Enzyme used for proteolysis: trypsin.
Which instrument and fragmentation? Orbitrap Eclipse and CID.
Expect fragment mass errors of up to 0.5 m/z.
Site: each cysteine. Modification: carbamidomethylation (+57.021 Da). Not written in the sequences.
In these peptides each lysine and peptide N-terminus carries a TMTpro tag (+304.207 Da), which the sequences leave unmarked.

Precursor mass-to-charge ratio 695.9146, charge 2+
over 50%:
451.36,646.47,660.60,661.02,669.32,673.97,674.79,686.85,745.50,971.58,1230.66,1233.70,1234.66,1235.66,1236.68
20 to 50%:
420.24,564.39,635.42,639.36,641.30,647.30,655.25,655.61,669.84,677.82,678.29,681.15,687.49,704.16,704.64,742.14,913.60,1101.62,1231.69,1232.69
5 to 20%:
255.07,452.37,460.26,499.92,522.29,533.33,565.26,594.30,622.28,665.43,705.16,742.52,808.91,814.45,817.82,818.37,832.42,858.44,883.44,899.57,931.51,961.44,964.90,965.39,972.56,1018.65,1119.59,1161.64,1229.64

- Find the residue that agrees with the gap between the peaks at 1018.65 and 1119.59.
  The observed gap, 100.94, agrees with the residue mass of threonine (T), 101.05.

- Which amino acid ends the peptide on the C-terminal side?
  Arginine, written R.

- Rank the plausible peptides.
  DLLVSVSTPR
Estimated confidence: 0.99
Could also be: nothing close

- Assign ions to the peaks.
  b1 at 420.24 | y4 at 460.26 | b2 at 533.33 | b3 or y6 at 646.47 | parent-H2O²⁺ at 686.85 | y7 or b4 at 745.50 | b5-H2O at 814.45 | b5 at 832.42 | y8 at 858.44 | b6-H2O at 913.60 | b6 at 931.51 | y9 at 971.58 | y9 M+1 at 972.56 | b7 at 1018.65 | b8-H2O at 1101.62 | b8 at 1119.59

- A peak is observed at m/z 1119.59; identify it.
  The signal at m/z 1119.59 corresponds to b8, namely the first 8 residues (DLLVSVST), charge 1+.

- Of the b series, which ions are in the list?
  b1, b2, b5, b6, b7 and b8.